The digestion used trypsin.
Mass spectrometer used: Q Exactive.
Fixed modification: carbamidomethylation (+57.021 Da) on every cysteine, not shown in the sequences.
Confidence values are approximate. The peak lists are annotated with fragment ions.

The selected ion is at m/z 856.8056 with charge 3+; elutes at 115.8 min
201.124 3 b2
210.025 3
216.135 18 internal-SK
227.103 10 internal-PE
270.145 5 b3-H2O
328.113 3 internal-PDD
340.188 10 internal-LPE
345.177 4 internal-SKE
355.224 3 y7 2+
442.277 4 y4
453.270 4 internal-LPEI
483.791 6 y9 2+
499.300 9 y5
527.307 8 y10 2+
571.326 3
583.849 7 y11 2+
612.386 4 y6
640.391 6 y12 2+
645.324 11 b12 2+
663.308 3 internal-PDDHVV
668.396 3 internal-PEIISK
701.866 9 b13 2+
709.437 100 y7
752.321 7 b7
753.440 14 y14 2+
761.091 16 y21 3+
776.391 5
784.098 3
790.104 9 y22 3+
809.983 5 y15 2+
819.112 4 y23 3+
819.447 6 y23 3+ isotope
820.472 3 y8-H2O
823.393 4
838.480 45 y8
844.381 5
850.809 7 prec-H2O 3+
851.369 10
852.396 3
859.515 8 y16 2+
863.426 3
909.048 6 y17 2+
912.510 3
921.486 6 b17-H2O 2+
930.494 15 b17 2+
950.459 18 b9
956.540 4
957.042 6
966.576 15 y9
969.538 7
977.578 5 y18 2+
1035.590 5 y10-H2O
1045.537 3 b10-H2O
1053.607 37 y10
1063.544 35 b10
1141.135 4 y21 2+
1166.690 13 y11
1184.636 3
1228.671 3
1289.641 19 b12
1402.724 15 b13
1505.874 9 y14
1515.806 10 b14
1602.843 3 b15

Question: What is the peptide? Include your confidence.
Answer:
1. LSSPDDHVVLPEIISKEPLGPAVR	very high, 99%